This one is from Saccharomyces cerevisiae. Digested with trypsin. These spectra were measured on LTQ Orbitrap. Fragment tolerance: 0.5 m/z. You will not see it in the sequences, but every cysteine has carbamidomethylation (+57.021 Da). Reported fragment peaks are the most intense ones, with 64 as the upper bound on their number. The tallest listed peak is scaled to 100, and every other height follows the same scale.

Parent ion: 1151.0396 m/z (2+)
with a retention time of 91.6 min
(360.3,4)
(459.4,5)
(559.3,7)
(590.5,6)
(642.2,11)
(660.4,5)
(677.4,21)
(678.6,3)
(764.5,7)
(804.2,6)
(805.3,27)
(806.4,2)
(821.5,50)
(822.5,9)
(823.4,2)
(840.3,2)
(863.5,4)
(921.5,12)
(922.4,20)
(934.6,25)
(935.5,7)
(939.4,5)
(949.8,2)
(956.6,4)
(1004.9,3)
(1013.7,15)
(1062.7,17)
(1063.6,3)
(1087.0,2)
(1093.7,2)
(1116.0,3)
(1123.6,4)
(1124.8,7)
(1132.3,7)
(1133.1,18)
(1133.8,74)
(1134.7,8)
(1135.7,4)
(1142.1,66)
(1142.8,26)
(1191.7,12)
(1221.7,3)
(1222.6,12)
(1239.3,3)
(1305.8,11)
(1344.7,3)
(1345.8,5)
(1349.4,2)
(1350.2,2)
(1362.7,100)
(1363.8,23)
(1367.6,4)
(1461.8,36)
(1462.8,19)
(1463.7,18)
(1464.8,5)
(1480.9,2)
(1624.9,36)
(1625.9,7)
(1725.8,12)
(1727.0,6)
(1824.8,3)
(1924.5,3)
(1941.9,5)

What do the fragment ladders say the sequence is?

At charge 2+, a precursor m/z of 1151.0396 gives a neutral mass of 2300.065 Da.

y fragments, read from the C-terminus, starting with one water and one proton (19.018):
y? 360.3: +341.3 = an open gap
y? 459.4: +99.1 = V
y? 590.5: +131.1 = M
y? 764.5: +174.0 = a mass that would fit S + S
y? 821.5: +57.0 = G
y? 934.6: +113.1 = L/I
y? 1062.7: +128.1 = K/Q
y? 1191.7: +129.0 = E
y? 1305.8: +114.1 = N
y? 1362.7: +56.9 = G
y? 1461.8: +99.1 = V
y? 1624.9: +163.1 = Y
y? 1725.8: +100.9 = T
Step from the final y ion to the whole peptide (MH+): 575.3 = an open gap

Beginning at a proton (1.007), read the b ions from the N-terminus:
b? 840.3: +839.3 = an open gap
b? 939.4: +99.1 = V
b? 1367.6: +428.2 = an open gap
b? 1480.9: +113.3 = L/I
b? 1941.9: +461.0 = an open gap
Subtract the last b ion from the whole peptide (MH+, less water): 341.2 = an open gap

From these steps alone: [gap 575.3]TYVGNE(K/Q)LG[gap 174.0]MV[gap 341.3]. L stands for leucine or isoleucine, which have the same mass.

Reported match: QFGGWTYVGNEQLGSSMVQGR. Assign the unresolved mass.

QFGGW accounts for the 575.3 gap (calc. 575.249).
SS accounts for the 174.0 gap (calc. 174.064).
QGR accounts for the 341.3 gap (calc. 341.181).
Its calculated mass is 2300.064 Da, and the precursor gives 2300.065.

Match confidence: 0.99
Peak identities:
360.3 y3
459.4 y4
559.3 b5-NH3
590.5 y5
677.4 b6 or y6
764.5 y7
821.5 y8
840.3 b7
863.5 y16 2+
921.5 b8-H2O
922.4 b8-NH3
934.6 y9
935.5 y9 isotope
939.4 b8
956.6 y17 2+
1013.7 y19 2+
1062.7 y10
1063.6 y10 isotope
1093.7 b10-NH3
1142.1 parent-H2O 2+
1191.7 y11
1221.7 b11-H2O
1222.6 b11-NH3
1305.8 y12
1344.7 y13-H2O
1345.8 y13-NH3
1349.4 b12-H2O
1362.7 y13
1363.8 y13 isotope
1367.6 b12
1461.8 y14
1480.9 b13
1624.9 y15
1625.9 y15 isotope
1725.8 y16
1727.0 y16 isotope
1824.8 b17-H2O
1941.9 b18